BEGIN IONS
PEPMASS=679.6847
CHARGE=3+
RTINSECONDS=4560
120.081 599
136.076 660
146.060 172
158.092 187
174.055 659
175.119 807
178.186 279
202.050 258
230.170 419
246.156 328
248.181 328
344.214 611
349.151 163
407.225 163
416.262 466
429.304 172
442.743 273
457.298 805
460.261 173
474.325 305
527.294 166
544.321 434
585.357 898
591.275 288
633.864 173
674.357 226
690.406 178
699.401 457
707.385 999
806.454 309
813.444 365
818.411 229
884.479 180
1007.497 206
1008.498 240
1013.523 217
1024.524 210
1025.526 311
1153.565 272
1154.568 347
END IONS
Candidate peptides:
  (+229.16)-NLQNNAEW(+31.99)VYQGAIR (90%)
Precursor error: +2.2 ppm
Explained intensity: 66%
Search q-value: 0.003
Source protein: Apolipoprotein B-100 (APOB, P04114)
Species: Homo sapiens
Measured neutral mass: 2036.032 Da
Order taken from the database: G12-I14
Peak annotations: 136.08 [Y immonium], 158.09 [y1-NH3], 175.12 [y1], 230.17 [whole tag], 344.21 [b1], 349.15 [YQG internal], 416.26 [y4], 429.30 [a2], 457.30 [b2], 527.29 [y5-NH3], 544.32 [y5], 585.36 [b3], 699.40 [b4], 707.39 [y6], 806.45 [y7], 813.44 [b5], 884.48 [b6], 1007.50 [y8-NH3], 1008.50 [y8-NH3 M+1], 1013.52 [b7], 1024.52 [y8], 1153.57 [y9], 1154.57 [y9 M+1]

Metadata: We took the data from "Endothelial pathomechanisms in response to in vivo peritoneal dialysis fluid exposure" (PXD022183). The sample under study is from Homo sapiens. The proteins underwent trypsin digestion. Acquired on Q Exactive with HCD.